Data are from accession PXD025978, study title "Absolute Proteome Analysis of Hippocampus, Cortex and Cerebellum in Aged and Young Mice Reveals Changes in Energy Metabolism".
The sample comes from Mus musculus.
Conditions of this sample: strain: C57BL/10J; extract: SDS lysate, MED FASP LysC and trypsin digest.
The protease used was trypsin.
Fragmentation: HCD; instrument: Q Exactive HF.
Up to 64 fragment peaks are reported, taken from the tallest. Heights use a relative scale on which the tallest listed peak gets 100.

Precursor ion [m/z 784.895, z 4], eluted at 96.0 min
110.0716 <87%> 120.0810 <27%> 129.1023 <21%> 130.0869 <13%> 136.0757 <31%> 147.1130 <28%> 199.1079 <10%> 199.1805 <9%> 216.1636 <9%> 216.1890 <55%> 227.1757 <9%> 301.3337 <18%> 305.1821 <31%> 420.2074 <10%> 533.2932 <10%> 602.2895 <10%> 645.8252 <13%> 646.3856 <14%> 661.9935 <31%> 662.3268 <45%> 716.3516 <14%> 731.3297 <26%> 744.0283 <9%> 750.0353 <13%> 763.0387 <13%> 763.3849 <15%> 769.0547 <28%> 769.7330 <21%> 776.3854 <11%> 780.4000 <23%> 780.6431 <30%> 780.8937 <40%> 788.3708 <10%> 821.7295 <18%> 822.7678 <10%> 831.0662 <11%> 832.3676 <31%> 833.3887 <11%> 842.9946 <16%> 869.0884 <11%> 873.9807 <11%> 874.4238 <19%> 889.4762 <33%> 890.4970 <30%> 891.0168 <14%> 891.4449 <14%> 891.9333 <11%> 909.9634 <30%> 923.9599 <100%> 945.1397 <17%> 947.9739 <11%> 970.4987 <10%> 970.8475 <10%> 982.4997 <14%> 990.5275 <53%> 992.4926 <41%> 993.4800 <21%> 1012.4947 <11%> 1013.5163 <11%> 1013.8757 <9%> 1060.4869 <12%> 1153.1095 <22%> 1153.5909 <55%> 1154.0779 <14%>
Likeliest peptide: REGTGTETPMIGDRVFVHYTGWLLDGTK 0.99
Chemical formula: C139H214N38O43S
Calculated monoisotopic mass: 3135.5448 Da
Intensity explained: 68%
Backbone bonds with an ion: 15 of 27
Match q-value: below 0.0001
From protein: Peptidyl-prolyl cis-trans isomerase FKBP4 (Fkbp4, P30416)
Organism: Mus musculus
Measured neutral mass: 3135.551 Da
Order taken from the database: R1-T6, P9-M10, G12-F16, G21-W22, G26-T27
Fragment ions:
imm. H 110.0716
imm. F 120.0810
y1-H2O 129.1023
y1-NH3 130.0869
imm. Y 136.0757
y1 147.1130
int. TP 199.1079
int. LL-CO 199.1805
int. LL 227.1757
y3 305.1821
y4 420.2074
y5 533.2932
b6 602.2895
y11 2+ 645.8252
y6 646.3856
b18 3+ 661.9935
b18 3+ iso1 662.3268
b19 3+ 716.3516
b7 731.3297
b20 3+ 750.0353
y20 3+ 769.0547
prec-H2O 4+ 780.4000
prec-NH3 4+ 780.6431
prec-NH3 4+ iso1 780.8937
b22 3+ 831.0662
b8 832.3676
b16 2+ 874.4238
y8 889.4762
b17 2+ 923.9599
y17 2+ 982.4997
y9 990.5275
b18 2+ 992.4926
b10 1060.4869
y20 2+ 1153.1095
y10 1153.5909